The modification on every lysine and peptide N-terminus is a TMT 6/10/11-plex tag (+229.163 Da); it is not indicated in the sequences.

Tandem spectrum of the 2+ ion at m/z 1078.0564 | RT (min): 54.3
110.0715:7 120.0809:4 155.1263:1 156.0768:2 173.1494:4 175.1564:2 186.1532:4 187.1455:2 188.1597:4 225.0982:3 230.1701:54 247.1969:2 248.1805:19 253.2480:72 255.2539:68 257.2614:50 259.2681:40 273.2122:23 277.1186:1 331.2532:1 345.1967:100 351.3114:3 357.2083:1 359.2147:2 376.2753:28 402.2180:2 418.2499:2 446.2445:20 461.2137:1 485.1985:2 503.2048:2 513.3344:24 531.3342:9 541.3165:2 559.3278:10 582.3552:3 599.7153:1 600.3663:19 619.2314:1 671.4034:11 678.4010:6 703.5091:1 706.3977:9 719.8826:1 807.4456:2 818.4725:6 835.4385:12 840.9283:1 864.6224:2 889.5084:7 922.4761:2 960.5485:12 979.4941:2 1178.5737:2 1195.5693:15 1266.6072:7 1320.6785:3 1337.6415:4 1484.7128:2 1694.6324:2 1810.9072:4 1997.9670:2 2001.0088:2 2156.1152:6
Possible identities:
1) N(+0.98)TIFESGTDAAFASHK | high
Elemental formula: C90[13C]8H149N21[15N]2O31; Calculated monoisotopic mass: 2154.0999 Da; Error: -0.8 ppm; Explained intensity: 54%; Bonds covered: 14 of 15; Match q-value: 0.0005; Observed mass: 2154.098 Da
Fragment ions:
110.0715  imm. H
120.0809  imm. F
225.0982  SH internal
230.1701  tag ion
277.1186  FE internal
345.1967  b1+
376.2753  y1+
418.2499  a2+
446.2445  b2+
513.3344  y2+
531.3342  a3+
541.3165  b3-H2O+
559.3278  b3+
582.3552  y3-H2O+
600.3663  y3+
671.4034  y4+
678.4010  a4+
706.3977  b4+
807.4456  a5+
818.4725  y5+
835.4385  b5+
889.5084  y6+
922.4761  b6+
960.5485  y7+
979.4941  b7+
1195.5693  b9+
1266.6072  b10+
1320.6785  y11+
1337.6415  b11+
1484.7128  b12+
1810.9072  y15+

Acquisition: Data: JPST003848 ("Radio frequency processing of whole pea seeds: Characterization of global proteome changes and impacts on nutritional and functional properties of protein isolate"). The sample material stems from Lathyrus oleraceus subsp. oleraceus. The sample: material: seed protein isolate. Proteolysis was carried out with trypsin. What were the spectra measured on? Q Exactive.